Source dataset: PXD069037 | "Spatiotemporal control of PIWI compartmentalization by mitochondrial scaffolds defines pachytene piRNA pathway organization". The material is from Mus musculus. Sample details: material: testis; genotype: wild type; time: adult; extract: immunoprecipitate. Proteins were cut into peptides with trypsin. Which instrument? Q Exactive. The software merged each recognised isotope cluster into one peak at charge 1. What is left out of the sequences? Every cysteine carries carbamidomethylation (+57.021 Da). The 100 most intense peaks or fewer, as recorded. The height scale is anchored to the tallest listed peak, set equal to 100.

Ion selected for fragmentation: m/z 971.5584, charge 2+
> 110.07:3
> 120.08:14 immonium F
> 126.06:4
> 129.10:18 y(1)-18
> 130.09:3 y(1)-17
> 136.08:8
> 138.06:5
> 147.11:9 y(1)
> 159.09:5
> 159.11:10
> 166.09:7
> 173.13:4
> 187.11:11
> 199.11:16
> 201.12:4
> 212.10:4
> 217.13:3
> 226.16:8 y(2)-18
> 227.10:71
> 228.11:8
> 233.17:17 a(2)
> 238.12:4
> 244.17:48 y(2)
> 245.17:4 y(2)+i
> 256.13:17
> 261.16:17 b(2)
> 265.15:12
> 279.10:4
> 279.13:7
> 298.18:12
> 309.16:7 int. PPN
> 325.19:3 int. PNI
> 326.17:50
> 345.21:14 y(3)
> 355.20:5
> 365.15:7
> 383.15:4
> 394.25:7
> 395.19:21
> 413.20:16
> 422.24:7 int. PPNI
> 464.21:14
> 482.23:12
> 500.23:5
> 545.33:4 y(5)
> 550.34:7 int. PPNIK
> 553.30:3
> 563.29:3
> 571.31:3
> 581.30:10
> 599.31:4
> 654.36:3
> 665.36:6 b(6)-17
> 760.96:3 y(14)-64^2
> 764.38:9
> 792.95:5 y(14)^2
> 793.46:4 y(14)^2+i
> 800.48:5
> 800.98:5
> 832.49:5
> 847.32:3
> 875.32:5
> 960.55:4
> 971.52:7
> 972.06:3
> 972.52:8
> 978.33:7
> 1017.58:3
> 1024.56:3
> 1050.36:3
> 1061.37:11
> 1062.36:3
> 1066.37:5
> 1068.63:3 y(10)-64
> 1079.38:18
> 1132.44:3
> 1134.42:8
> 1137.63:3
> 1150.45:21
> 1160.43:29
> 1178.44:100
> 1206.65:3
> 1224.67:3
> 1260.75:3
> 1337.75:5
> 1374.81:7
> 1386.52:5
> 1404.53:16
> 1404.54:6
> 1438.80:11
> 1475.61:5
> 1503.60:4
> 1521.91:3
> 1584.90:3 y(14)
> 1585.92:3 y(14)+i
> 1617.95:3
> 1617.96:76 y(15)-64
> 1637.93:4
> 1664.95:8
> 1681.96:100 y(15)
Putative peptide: IFPPNIKDVLM[+15.9949]ISLTPK
Posterior probability: 99%
Modified residues: oxidation on M11
Elemental formula: C91H152N20O24S
Mass error: +0.7 ppm
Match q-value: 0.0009
Precursor neutral mass: 1941.102 Da
Residues the ladder does not order: I1-F2, P4-I12, S13-L14